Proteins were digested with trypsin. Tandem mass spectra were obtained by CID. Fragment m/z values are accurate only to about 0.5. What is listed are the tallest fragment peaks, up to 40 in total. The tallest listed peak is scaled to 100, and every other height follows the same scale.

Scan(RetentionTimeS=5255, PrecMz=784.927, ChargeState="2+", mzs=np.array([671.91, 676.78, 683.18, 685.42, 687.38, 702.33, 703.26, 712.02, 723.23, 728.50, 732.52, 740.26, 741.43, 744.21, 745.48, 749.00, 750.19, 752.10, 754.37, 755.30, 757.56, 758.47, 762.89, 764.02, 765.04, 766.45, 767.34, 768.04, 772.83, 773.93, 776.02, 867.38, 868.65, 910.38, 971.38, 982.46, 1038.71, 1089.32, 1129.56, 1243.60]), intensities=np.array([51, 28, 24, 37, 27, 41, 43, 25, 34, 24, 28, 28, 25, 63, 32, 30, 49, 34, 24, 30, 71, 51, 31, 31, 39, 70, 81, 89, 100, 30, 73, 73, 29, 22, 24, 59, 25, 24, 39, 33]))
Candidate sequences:
* LLVNFDPTAYFLR [confident, 99%]
PTMs: none; Elemental formula: C76H113N17O19
Fragment annotation:
mz,ion
867.38,y7
982.46,y8
1129.56,y9
1243.60,y10
671.91,y11²⁺
728.50,y12²⁺
702.33,b6
971.38,b9
776.02,prec-H2O²⁺